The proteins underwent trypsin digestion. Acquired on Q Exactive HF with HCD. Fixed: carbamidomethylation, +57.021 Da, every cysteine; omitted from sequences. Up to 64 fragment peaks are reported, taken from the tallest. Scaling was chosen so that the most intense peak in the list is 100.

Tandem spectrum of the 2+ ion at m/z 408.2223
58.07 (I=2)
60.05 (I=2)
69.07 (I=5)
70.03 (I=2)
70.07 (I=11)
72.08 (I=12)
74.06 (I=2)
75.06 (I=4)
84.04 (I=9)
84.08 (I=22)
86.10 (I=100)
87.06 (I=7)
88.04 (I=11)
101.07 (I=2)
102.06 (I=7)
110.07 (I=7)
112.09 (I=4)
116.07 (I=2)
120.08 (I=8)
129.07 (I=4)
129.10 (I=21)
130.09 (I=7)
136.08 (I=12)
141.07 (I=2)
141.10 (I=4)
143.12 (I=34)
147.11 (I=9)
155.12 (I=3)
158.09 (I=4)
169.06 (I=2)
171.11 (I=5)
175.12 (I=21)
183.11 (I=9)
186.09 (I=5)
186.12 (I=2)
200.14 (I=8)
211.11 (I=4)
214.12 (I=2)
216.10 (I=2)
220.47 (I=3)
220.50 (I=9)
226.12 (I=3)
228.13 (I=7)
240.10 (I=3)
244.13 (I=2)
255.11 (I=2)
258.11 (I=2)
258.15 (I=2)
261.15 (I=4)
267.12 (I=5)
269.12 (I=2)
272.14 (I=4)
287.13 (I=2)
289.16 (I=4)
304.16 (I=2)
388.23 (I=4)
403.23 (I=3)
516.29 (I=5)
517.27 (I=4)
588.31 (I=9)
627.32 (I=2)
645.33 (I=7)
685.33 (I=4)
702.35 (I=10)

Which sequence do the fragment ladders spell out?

The precursor sits at m/z 408.2223 with charge 2+, so the neutral mass is 814.430 Da.

y ions, from the C-terminus, starting at water plus a proton (19.018):
y1 175.12: +156.10 = R
y2 304.16: +129.04 = E
y3 403.23: +99.07 = V
y4 517.27: +114.04 = N
y5 588.31: +71.04 = A
y6 702.35: +114.04 = N
Final y -> MH+: 113.09 = L/I

The spectrum is assigned to INANVER, calculated mass 814.430 Da. The steps do not tell L from I, so the letters chosen there are not shown by the ladders.

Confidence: 99%
Assignments:
72.08 Imm-V
84.04 Imm-E-18
86.10 Imm-L/I
87.06 Imm-N
102.06 Imm-E
112.09 Imm-R-17
158.09 y1-17
175.12 y1
200.14 a2
211.11 b2-17
228.13 b2
287.13 y2-17
304.16 y2
403.23 y3
517.27 y4
588.31 y5
685.33 y6-17
702.35 y6